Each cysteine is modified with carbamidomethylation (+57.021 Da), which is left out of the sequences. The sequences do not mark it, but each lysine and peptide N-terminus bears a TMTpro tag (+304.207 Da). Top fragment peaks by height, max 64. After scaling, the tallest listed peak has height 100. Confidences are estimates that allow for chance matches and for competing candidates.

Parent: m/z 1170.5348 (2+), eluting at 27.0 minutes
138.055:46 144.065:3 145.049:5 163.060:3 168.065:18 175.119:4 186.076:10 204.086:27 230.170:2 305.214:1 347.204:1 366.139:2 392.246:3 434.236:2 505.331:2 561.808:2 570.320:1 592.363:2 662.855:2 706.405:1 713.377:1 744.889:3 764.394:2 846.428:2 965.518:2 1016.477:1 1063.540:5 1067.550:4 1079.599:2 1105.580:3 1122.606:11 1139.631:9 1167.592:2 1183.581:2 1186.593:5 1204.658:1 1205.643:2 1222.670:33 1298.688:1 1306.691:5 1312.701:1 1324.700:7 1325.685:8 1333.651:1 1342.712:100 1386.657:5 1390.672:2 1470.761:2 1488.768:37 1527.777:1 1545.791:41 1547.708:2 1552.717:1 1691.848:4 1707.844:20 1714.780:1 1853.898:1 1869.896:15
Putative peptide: SLSN[+1200.4280]STAR - 0.90
Formula: C86[13C]7H159N15[15N]2O51 | Theoretical neutral mass: 2339.0546 Da | Precursor mass error: +0.2 ppm | Cleavages seen: 6 of 7 | Neutral mass: 2339.055 Da | Order not shown by the fragments: T6-A7
Marked peaks: oxonium HexNAc fragment = 138.06, oxonium HexNAc fragment = 144.07, oxonium HexNAc-2H2O = 168.07, y1+ = 175.12, oxonium HexNAc-H2O = 186.08, oxonium HexNAc = 204.09, intact tag = 305.21, y3+ = 347.20, oxonium HexHexNAc = 366.14, b1+ = 392.25, y4+ = 434.24, b2+ = 505.33, Y0++ = 570.32, b3+ = 592.36, b4+ = 706.41, Y1+Fuc++ = 744.89, Y2+Fuc++ = 846.43, b7+ = 965.52, Y5++ = 1016.48, Y0+ = 1139.63, Y1+ = 1342.71, Y1+Fuc+ = 1488.77, Y2+ = 1545.79, Y2+Fuc+ = 1691.85, Y3+ = 1707.84, Y4+ = 1869.90

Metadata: Sample source (organism): Mus musculus. The sample: material: chondrocytes; extract: total protein (unenriched); fraction: 06. Protease: trypsin. What were the spectra measured on? Orbitrap Fusion Lumos.